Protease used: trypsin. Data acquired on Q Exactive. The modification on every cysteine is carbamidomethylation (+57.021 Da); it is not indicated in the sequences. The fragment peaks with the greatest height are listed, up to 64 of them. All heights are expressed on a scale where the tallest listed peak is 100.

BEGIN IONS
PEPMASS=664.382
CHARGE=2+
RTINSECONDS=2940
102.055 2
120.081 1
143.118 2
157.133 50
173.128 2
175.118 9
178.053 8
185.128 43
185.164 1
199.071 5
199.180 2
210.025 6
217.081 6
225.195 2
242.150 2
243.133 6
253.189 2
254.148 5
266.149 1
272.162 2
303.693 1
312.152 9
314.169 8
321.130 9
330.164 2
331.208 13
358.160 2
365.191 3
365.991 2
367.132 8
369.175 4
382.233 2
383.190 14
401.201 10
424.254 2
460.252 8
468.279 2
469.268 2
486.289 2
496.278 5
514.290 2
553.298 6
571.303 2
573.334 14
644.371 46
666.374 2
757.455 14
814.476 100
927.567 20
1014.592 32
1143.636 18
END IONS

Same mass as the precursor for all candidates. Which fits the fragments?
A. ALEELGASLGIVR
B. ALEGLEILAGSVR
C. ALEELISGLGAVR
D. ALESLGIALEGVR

D, which is ALESLGIALEGVR. Compare the matched b and y ions: 5 for A, 5 for B, 5 for C and 15 for D.

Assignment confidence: 0.99
Fragment annotation:
- 175.118: y1
- 331.208: y3
- 460.252: y4
- 573.334: y5
- 644.371: y6
- 757.455: y7
- 814.476: y8
- 927.567: y9
- 1014.592: y10
- 1143.636: y11
- 185.128: b2
- 314.169: b3
- 401.201: b4
- 514.290: b5
- 571.303: b6
- 383.190: b4-H2O
- 496.278: b5-H2O
- 553.298: b6-H2O
- 157.133: a2
- 486.289: a5
- 199.071: ES-H2O internal
- 217.081: ES internal
- 242.150: GIA internal
- 243.133: LE internal
- 312.152: LES-H2O internal
- 330.164: LES internal
- 102.055: E immonium